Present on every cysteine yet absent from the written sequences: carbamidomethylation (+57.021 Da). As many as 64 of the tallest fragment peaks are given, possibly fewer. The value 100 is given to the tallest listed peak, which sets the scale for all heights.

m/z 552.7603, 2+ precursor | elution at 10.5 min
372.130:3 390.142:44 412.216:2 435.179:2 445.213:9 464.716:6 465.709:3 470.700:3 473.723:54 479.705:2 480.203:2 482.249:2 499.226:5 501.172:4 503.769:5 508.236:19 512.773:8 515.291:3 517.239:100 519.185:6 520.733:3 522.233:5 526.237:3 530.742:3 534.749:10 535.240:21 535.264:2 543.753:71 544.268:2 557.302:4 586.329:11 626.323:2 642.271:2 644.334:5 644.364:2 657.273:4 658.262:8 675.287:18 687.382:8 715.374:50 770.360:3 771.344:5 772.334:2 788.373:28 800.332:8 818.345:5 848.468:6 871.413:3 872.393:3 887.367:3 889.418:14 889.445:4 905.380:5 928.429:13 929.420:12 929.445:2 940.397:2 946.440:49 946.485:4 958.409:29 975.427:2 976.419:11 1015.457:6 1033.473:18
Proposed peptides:
- ASGTLREY[Phospho]K: firm
PTMs: phosphorylation on Y8 | Chemical formula: C44H74N13O18P | Calculated monoisotopic mass: 1103.5012 Da | Intensity explained: 81% | Bonds covered: 8 of 8 | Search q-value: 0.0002 | Protein match: Large ribosomal subunit protein eL20 (RPL18A, Q02543) | Residues: 3-11 | Observed mass: 1103.506 Da | Residues the ladder does not order: none
Identified fragments: {"y2-H2O": 372.130, "y2": 390.142, "b5-H2O": 412.216, "y6++": 445.213, "y7-H2O++": 464.716, "b8-H2O++": 470.700, "y7++": 473.723, "b8++": 479.705, "b8++ isotope": 480.203, "y3-H2O": 501.172, "prec-H3PO4++": 503.769, "y8-H2O++": 508.236, "y8++": 517.239, "y3": 519.185, "prec-H2O++": 543.753, "b6": 586.329, "y4-H2O": 657.273, "y4-NH3": 658.262, "y4": 675.287, "a7": 687.382, "b7": 715.374, "y5-H2O": 770.360, "y5-NH3": 771.344, "y5": 788.373, "y6-H2O": 871.413, "y6-NH3": 872.393, "y6": 889.418, "y7-H2O": 928.429, "y7-NH3": 929.420, "b8-H2O": 940.397, "y7": 946.440, "b8": 958.409, "y8-H2O": 1015.457, "y8": 1033.473}

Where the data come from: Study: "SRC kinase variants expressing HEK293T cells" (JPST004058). The analysed material came from Homo sapiens. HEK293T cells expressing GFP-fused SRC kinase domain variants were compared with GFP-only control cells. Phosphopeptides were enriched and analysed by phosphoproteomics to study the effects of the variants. Digestion enzyme: trypsin.